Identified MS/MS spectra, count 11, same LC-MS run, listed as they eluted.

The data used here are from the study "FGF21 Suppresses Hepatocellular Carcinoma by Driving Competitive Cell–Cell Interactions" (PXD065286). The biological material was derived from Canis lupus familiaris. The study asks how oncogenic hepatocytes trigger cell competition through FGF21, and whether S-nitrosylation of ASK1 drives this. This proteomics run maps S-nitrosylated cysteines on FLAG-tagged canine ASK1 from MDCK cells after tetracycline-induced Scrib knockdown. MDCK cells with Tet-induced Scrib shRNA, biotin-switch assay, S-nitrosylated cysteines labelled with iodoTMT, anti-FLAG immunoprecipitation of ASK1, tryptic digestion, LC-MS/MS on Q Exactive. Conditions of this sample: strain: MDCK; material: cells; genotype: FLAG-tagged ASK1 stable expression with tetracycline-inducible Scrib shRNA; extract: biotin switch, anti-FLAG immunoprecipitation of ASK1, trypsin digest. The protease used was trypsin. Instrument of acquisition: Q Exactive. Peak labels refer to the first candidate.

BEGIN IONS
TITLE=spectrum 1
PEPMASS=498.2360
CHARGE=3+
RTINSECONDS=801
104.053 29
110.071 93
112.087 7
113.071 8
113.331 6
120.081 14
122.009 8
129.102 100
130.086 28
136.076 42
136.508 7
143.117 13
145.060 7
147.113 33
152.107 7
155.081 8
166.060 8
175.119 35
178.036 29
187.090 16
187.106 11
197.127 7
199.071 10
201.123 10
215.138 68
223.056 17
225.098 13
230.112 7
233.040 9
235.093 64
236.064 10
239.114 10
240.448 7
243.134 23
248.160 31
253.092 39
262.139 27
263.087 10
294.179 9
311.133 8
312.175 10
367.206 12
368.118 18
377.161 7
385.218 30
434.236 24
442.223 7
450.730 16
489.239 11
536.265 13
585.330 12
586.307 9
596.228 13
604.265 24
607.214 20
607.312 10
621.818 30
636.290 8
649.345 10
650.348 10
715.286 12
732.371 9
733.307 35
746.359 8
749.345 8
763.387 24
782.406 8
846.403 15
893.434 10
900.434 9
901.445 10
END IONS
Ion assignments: [(175.119, "y1"), (312.175, "y2"), (536.265, "y4"), (649.345, "y5"), (763.387, "y6"), (900.434, "y7"), (450.730, "y7^2+"), (586.307, "y10^2+"), (621.818, "y11^2+"), (746.359, "y6-NH3"), (442.223, "y7-NH3^2+"), (233.040, "b2-H2O"), (122.009, "a1"), (223.056, "a2"), (230.112, "TAG internal"), (110.071, "immonium H"), (112.087, "immonium R-NH3"), (901.445, "y7 M+1")]
Proposed sequence: C[+45.9877]TAGTLHNLSHHR (prob. 0.90)
Further peaks fit a co-eluting peptide: LESGMQNM(+15.99)SIHTK, 3+, precursor 497.90. Ions: y1 147.113, b2 243.134, y2 248.160, y3 385.218, y5 585.330, y6 732.371, y7 846.403

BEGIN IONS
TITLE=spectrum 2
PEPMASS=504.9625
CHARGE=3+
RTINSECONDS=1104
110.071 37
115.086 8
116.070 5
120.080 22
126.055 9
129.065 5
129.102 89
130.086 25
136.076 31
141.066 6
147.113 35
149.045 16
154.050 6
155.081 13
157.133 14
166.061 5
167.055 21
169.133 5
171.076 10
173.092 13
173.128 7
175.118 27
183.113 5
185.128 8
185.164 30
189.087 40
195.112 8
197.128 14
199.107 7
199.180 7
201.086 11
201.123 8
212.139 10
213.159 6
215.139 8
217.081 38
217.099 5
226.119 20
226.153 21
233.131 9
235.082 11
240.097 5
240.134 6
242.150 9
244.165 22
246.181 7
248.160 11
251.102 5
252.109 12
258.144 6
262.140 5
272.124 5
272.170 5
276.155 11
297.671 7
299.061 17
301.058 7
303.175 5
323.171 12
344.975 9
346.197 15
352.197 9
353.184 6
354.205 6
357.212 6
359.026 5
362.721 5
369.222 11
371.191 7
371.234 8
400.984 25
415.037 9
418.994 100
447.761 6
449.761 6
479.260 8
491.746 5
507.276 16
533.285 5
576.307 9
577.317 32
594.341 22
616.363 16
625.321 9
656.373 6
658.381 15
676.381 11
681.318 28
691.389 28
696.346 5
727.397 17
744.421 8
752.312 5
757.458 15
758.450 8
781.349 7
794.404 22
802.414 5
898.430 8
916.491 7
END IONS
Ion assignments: [(147.113, "y1"), (246.181, "y2"), (244.165, "y4^2+"), (616.363, "y5"), (744.421, "y6"), (129.102, "b2^2+"), (656.373, "b6"), (130.086, "y1-NH3"), (357.212, "y3-NH3"), (727.397, "y6-NH3")]
Proposed sequence: KKAEAQLQELQVK (prob. 0.99)
Elemental formula: C66H117N19O21
Share of listed intensity explained: 17%
Stretches of unproven order: A3-Q6, L10-Q11
Further peaks fit a co-eluting peptide: EAAPKPPQPPQPPR, 3+, precursor 503.94. Ions: y1 175.118, b2 201.086, b3 272.124, y2 272.170, y3 369.222, y6 691.389, b9 916.491

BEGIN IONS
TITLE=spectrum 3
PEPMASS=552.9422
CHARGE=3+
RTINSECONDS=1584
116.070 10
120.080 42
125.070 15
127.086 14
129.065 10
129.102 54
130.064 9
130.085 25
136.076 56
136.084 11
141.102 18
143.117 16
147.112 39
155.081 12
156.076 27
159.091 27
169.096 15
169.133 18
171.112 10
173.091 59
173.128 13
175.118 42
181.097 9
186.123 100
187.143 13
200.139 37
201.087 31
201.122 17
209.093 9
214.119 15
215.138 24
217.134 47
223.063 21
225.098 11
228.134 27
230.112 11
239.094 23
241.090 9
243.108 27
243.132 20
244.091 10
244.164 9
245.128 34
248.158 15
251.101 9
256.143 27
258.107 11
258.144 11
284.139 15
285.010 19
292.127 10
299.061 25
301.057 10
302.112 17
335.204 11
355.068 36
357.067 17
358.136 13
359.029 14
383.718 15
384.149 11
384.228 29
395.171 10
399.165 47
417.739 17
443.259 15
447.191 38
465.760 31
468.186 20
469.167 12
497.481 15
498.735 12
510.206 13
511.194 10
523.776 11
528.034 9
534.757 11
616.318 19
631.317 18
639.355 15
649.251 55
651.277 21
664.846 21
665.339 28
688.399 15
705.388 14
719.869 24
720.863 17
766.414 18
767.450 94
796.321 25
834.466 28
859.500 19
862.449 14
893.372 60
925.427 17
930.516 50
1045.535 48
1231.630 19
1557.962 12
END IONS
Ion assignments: [(147.112, "y1"), (443.259, "y4"), (767.450, "y7"), (384.228, "y7^2+"), (930.516, "y8"), (465.760, "y8^2+"), (1045.535, "y9"), (1231.630, "y10"), (616.318, "y10^2+"), (664.846, "y11^2+"), (201.087, "b2"), (129.102, "y1-H2O"), (130.085, "y1-NH3"), (200.139, "y2-H2O"), (201.122, "y2-NH3"), (719.869, "y12-H2O^2+"), (173.091, "a2"), (399.165, "PWD internal"), (136.076, "immonium Y"), (159.091, "immonium W")]
Proposed sequence: AEQPWDYPARPQAK (prob. 0.99)
Elemental formula: C75H109N21O22
Share of listed intensity explained: 32%
Stretches of unproven order: A1-E2, P8-R10, P11-A13

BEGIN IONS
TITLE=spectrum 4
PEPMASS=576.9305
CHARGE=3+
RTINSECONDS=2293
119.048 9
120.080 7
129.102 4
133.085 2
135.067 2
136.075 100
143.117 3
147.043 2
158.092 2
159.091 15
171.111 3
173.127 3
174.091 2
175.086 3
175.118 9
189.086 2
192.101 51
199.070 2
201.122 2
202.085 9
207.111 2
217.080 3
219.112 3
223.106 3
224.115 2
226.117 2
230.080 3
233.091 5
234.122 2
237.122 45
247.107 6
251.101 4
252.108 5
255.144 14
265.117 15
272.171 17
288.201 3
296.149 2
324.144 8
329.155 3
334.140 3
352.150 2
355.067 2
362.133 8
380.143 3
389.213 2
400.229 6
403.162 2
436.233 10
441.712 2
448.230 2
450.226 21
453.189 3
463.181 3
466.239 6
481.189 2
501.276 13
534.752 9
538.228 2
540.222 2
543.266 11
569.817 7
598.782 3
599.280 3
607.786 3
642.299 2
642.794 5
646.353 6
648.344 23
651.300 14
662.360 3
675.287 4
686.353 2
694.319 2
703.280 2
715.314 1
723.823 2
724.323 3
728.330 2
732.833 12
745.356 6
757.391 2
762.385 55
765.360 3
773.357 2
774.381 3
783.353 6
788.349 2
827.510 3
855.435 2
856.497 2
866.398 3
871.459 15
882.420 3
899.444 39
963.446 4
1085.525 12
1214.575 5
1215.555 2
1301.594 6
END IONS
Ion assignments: [(175.118, "y1"), (272.171, "y2"), (400.229, "y3"), (501.276, "y4"), (648.344, "y5"), (762.385, "y6"), (899.444, "y7"), (450.226, "y7^2+"), (1085.525, "y8"), (543.266, "y8^2+"), (1214.575, "y9"), (607.786, "y9^2+"), (1301.594, "y10"), (651.300, "y10^2+"), (732.833, "y11^2+"), (783.353, "y12^2+"), (265.117, "b2"), (158.092, "y1-NH3"), (255.144, "y2-NH3"), (745.356, "y6-NH3"), (882.420, "y7-NH3"), (441.712, "y7-NH3^2+"), (534.752, "y8-NH3^2+"), (598.782, "y9-H2O^2+"), (642.299, "y10-H2O^2+"), (642.794, "y10-NH3^2+"), (723.823, "y11-H2O^2+"), (724.323, "y11-NH3^2+"), (247.107, "b2-H2O"), (237.122, "a2"), (189.086, "SE-CO internal"), (199.070, "SE-H2O internal"), (217.080, "SE internal"), (223.106, "YS-CO internal"), (224.115, "HN-CO internal"), (226.117, "QP internal"), (233.091, "YS-H2O internal"), (251.101, "YS internal"), (252.108, "HN internal"), (296.149, "WH-CO internal"), (324.144, "WH internal"), (334.140, "TYS-H2O internal"), (352.150, "TYS internal"), (362.133, "YSE-H2O internal"), (380.143, "YSE internal"), (403.162, "SEW internal"), (453.189, "EWH internal"), (481.189, "TYSE internal"), (540.222, "SEWH internal"), (120.080, "immonium F"), (136.075, "immonium Y"), (159.091, "immonium W"), (599.280, "y9-H2O^2+ M+1")]
Proposed sequence: YTYSEWHNFTQPR (prob. 0.99)
Elemental formula: C80H105N21O23
Share of listed intensity explained: 73%
Stretches of unproven order: none

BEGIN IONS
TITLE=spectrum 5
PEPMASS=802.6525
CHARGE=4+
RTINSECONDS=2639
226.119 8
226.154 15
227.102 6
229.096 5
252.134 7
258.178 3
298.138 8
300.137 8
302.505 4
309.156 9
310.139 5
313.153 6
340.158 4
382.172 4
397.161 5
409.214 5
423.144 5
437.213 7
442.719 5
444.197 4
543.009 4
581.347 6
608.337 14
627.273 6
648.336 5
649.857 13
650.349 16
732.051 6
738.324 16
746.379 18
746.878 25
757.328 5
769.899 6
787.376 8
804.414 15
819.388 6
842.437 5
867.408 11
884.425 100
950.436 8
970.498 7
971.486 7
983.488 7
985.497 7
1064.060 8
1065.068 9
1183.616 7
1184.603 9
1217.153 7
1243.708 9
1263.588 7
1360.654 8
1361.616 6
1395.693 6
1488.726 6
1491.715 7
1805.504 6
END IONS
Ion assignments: [(787.376, "y6"), (884.425, "y7"), (442.719, "y7^2+"), (983.488, "y8"), (1183.616, "y10"), (746.379, "y13^2+"), (1064.060, "y19^2+"), (229.096, "b2"), (300.137, "b3"), (444.197, "b5"), (1491.715, "b16"), (867.408, "y7-NH3"), (226.119, "PAG internal"), (298.138, "PEA internal"), (309.156, "PPN internal"), (313.153, "PAGS internal"), (437.213, "PPNQ internal"), (608.337, "PPNSLV internal"), (738.324, "PPNQWD internal"), (746.878, "y13^2+ M+1")]
Proposed sequence: MPAGSSSGTPAHPEALPKPPNSLVPPNQWDK (prob. 0.90)
Elemental formula: C142H219N39O44S
Share of listed intensity explained: 52%
Stretches of unproven order: M1-P2, G4-S5, S6-H12, P13-L16, P17-K18, P19-N21, S22-L23, P26-K31

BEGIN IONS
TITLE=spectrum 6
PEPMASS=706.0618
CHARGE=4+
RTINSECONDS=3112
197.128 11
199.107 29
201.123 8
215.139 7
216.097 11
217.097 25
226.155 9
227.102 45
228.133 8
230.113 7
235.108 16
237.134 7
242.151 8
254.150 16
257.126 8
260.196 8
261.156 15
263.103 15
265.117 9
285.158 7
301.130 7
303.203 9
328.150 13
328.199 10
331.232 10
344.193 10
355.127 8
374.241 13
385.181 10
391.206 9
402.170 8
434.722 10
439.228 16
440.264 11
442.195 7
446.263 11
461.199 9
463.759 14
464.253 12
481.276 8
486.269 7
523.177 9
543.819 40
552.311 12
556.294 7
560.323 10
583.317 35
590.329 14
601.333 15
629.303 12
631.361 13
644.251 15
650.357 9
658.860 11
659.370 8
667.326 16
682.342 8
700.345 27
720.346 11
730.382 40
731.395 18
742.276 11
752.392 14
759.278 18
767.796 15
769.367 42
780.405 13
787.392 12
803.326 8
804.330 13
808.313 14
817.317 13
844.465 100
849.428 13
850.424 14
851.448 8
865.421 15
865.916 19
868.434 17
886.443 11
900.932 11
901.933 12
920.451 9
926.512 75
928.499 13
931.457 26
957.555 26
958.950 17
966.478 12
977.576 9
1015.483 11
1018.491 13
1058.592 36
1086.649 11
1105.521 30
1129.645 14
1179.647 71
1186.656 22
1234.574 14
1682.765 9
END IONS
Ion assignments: [(260.196, "y2"), (331.232, "y3"), (446.263, "y4"), (583.317, "y5"), (730.382, "y6"), (926.512, "y8"), (463.759, "y8^2+"), (1179.647, "y11"), (590.329, "y11^2+"), (658.860, "y12^2+"), (865.421, "y15^2+"), (900.932, "y16^2+"), (263.103, "b2"), (650.357, "y12-NH3^2+"), (731.395, "y13-H2O^2+"), (235.108, "a2"), (254.150, "PGV internal"), (328.150, "PET internal"), (442.195, "PETN internal"), (644.251, "PETNSD internal"), (865.916, "y15^2+ M+1")]
Proposed sequence: FDPETNSDDAC[+45.9877]TYHPGVPVFHDALK (prob. 0.90)

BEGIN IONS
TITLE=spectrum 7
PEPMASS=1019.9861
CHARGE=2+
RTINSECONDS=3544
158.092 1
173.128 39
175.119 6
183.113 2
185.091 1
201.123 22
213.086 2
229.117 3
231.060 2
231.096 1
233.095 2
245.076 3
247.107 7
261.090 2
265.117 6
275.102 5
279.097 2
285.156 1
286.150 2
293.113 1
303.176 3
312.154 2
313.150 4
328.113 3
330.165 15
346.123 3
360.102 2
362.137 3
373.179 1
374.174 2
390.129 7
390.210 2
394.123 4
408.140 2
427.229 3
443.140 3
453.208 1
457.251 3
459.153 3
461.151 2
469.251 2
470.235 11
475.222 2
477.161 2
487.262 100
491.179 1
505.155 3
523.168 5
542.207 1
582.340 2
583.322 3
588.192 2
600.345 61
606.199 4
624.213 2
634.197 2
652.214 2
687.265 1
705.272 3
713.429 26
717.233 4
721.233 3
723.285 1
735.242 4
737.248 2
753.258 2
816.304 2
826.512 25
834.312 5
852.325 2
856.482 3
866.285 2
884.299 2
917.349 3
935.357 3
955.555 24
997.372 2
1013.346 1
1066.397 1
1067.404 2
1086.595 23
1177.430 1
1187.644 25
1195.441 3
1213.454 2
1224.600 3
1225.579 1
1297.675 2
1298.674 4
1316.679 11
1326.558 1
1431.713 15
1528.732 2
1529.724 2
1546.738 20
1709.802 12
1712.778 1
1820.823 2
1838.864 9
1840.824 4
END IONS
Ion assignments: [(175.119, "y1"), (303.176, "y3"), (390.210, "y4"), (487.262, "y5"), (600.345, "y6"), (713.429, "y7"), (826.512, "y8"), (955.555, "y9"), (1086.595, "y10"), (1187.644, "y11"), (1316.679, "y12"), (1431.713, "y13"), (1546.738, "y14"), (1709.802, "y15"), (201.123, "b2"), (330.165, "b3"), (723.285, "b6"), (852.325, "b7"), (1213.454, "b10"), (158.092, "y1-NH3"), (286.150, "y3-NH3"), (373.179, "y4-NH3"), (469.251, "y5-H2O"), (470.235, "y5-NH3"), (582.340, "y6-H2O"), (583.322, "y6-NH3"), (1298.674, "y12-H2O"), (1528.732, "y14-H2O"), (1529.724, "y14-NH3"), (1820.823, "y16-H2O"), (183.113, "b2-H2O"), (312.154, "b3-H2O"), (475.222, "b4-H2O"), (705.272, "b6-H2O"), (834.312, "b7-H2O"), (935.357, "b8-H2O"), (1066.397, "b9-H2O"), (1195.441, "b10-H2O"), (173.128, "a2"), (185.091, "PS internal"), (213.086, "ET-H2O internal"), (229.117, "VE internal"), (231.060, "DD internal"), (231.096, "ET internal"), (233.095, "TM internal"), (245.076, "DE internal"), (261.090, "ME internal"), (265.117, "EY-CO internal"), (275.102, "EY-H2O internal"), (279.097, "YD internal"), (293.113, "EY internal"), (313.150, "PSGA internal"), (328.113, "DET-H2O internal"), (346.123, "DET internal"), (360.102, "DDE internal"), (362.137, "ETM internal"), (374.174, "MEL internal"), (390.129, "EYD-H2O internal"), (394.123, "YDD internal"), (408.140, "EYD internal"), (461.151, "DDET internal"), (477.161, "DETM internal"), (491.179, "ETME internal"), (523.168, "EYDD internal"), (1067.404, "b9-H2O M+1")]
Proposed sequence: TVEYDDETMELILPSGAR (prob. 0.99)
Elemental formula: C87H139N21O33S
Share of listed intensity explained: 86%
Stretches of unproven order: T1-V2, G16-A17

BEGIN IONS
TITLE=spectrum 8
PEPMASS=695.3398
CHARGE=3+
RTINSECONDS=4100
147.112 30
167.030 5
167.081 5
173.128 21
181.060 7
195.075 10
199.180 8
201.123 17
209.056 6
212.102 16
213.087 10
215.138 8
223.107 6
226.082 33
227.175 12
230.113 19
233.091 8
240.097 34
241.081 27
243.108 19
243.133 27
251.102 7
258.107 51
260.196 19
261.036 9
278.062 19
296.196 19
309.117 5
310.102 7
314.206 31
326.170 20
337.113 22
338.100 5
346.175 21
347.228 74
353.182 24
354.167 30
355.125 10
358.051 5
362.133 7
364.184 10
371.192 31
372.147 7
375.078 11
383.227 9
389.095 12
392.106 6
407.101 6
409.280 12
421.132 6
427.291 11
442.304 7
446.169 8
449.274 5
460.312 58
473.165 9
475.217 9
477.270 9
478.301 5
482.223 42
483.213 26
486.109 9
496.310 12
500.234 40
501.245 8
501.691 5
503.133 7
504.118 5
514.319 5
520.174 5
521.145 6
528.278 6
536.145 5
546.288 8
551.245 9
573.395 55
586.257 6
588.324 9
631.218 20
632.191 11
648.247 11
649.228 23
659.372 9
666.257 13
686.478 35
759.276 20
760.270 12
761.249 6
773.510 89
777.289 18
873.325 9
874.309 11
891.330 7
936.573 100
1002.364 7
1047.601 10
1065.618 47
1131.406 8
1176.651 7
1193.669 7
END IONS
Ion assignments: [(147.112, "y1"), (260.196, "y2"), (347.228, "y3"), (460.312, "y4"), (573.395, "y5"), (686.478, "y6"), (773.510, "y7"), (936.573, "y8"), (1065.618, "y9"), (1193.669, "y10"), (258.107, "b2"), (371.192, "b3"), (500.234, "b4"), (649.228, "b5"), (777.289, "b6"), (891.330, "b7"), (442.304, "y4-H2O"), (1047.601, "y9-H2O"), (1176.651, "y10-NH3"), (240.097, "b2-H2O"), (241.081, "b2-NH3"), (353.182, "b3-H2O"), (354.167, "b3-NH3"), (482.223, "b4-H2O"), (631.218, "b5-H2O"), (759.276, "b6-H2O"), (873.325, "b7-H2O"), (874.309, "b7-NH3"), (1002.364, "b8-NH3"), (1131.406, "b9-NH3"), (230.113, "a2"), (173.128, "SL-CO internal"), (199.180, "LL-CO internal"), (201.123, "SL internal"), (215.138, "EI-CO internal"), (223.107, "YS-CO internal"), (227.175, "LL internal"), (233.091, "YS-H2O internal"), (243.108, "QN internal"), (243.133, "EI internal"), (251.102, "YS internal"), (278.062, "C[+45.9877]Q internal"), (296.196, "SLL-H2O internal"), (314.206, "SLL internal"), (346.175, "YSL-H2O internal"), (364.184, "YSL internal"), (372.147, "NQE internal"), (389.095, "EC[+45.9877]Q-H2O internal"), (392.106, "C[+45.9877]QN internal"), (407.101, "EC[+45.9877]Q internal"), (427.291, "SLLL internal"), (477.270, "YSLL internal"), (521.145, "EC[+45.9877]QN internal")]
Proposed sequence: QEIEC[+45.9877]QNQEYSLLLSIK (prob. 0.90)

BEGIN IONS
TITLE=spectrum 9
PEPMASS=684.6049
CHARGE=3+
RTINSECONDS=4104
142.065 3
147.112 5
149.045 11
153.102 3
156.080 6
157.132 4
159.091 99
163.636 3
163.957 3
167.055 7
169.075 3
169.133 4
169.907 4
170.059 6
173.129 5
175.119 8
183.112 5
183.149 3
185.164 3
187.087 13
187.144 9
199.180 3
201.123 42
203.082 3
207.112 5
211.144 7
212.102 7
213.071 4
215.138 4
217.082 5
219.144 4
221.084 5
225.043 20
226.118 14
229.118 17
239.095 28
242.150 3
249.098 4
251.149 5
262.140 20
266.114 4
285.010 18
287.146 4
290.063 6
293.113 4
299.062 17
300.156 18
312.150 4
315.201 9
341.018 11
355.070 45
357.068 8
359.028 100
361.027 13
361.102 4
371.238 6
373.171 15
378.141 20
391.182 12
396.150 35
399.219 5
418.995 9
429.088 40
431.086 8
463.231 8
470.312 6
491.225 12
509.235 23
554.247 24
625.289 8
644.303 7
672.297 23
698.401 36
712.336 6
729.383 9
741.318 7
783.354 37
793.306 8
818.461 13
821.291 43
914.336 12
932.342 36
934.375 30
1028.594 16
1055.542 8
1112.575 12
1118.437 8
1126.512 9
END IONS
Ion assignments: [(147.112, "y1"), (262.140, "y2"), (391.182, "y3"), (554.247, "y4"), (625.289, "y5"), (783.354, "y7"), (932.342, "y8"), (1118.437, "y9"), (396.150, "b3"), (509.235, "b4"), (672.297, "b5"), (821.291, "b6"), (934.375, "b7"), (373.171, "y3-H2O"), (187.087, "y3-H2O^2+"), (914.336, "y8-H2O"), (378.141, "b3-H2O"), (491.225, "b4-H2O"), (644.303, "a5"), (159.091, "immonium W")]
Proposed sequence: EEHLYC[+45.9877]IWC[+45.9877]GTAYEDK (prob. 0.90)

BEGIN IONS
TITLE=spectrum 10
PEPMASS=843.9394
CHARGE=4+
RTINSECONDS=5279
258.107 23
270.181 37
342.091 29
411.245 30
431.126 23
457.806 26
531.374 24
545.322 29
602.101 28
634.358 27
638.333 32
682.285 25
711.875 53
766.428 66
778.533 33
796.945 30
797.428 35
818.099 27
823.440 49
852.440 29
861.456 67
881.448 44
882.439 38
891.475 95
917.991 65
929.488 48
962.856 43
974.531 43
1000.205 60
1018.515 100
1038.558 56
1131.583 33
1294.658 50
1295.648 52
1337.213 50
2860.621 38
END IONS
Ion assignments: [(411.245, "y3"), (766.428, "y6"), (881.448, "y7"), (1018.515, "y8"), (1131.583, "y9"), (1294.658, "y10"), (711.875, "y11^2+"), (796.945, "y13^2+"), (861.456, "y14^2+"), (917.991, "y15^2+"), (974.531, "y16^2+"), (1038.558, "y17^2+"), (823.440, "y20^3+"), (891.475, "y22^3+"), (962.856, "y24^3+"), (852.440, "y14-H2O^2+"), (342.091, "b3-NH3"), (882.439, "b15-NH3^2+"), (1295.648, "b22-NH3^2+"), (258.107, "EQ internal")]
Proposed sequence: DNEQTIGFYTKQILEGLKYLHDNQIVHR (prob. 0.99)
Elemental formula: C151H234N42O46
Share of listed intensity explained: 65%
Stretches of unproven order: D1-Q4, T5-I6, G7-F8, Y9-K11, G16-L17, N23-I25, V26-R28

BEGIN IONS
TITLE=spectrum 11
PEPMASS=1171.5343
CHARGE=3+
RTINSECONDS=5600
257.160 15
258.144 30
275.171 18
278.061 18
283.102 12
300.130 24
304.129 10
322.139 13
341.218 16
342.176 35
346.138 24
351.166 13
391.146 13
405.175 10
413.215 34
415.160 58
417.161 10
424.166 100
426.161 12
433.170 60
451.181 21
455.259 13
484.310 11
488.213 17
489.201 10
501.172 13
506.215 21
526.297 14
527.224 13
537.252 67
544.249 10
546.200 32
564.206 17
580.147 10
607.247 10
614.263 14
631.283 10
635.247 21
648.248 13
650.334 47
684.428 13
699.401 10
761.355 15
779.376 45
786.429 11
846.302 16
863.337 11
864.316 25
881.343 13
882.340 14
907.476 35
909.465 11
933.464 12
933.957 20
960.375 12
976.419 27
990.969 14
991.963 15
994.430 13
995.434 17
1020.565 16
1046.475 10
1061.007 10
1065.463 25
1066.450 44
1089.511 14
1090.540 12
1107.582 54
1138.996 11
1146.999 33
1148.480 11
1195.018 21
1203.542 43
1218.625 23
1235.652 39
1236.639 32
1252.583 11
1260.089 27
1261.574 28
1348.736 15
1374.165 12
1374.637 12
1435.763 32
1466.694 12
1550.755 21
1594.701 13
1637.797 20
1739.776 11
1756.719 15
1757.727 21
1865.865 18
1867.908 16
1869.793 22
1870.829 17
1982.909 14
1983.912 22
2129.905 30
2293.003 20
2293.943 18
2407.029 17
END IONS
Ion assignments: [(275.171, "y2"), (424.166, "y3"), (537.252, "y4"), (650.334, "y5"), (779.376, "y6"), (907.476, "y7"), (1020.565, "y8"), (1107.582, "y9"), (1235.652, "y10"), (1348.736, "y11"), (1435.763, "y12"), (1637.797, "y14"), (933.464, "y16^2+"), (990.969, "y17^2+"), (2129.905, "y18"), (1065.463, "y18^2+"), (2293.003, "y19"), (1146.999, "y19^2+"), (1203.542, "y20^2+"), (1260.089, "y21^2+"), (451.181, "b4"), (881.343, "b8"), (994.430, "b9"), (257.160, "y2-H2O"), (258.144, "y2-NH3"), (761.355, "y6-H2O"), (1218.625, "y10-NH3"), (1195.018, "y20-NH3^2+"), (346.138, "b3-H2O"), (433.170, "b4-H2O"), (564.206, "b5-H2O"), (635.247, "b6-H2O"), (863.337, "b8-H2O"), (864.316, "b8-NH3"), (976.419, "b9-H2O"), (1089.511, "b10-H2O"), (278.061, "C[+45.9877]Q internal"), (300.130, "ANN internal"), (304.129, "SFS-H2O internal"), (322.139, "SFS internal"), (341.218, "NII internal"), (342.176, "NNI internal"), (391.146, "IC[+45.9877]Q internal"), (413.215, "ANNI internal"), (455.259, "NNII internal"), (484.310, "LKEI internal"), (882.340, "b8 M+1")]
Proposed sequence: ESFSMANNIILYC[+45.9877]DNNSDSLQSLKEIIC[+45.9877]QK (prob. 0.90)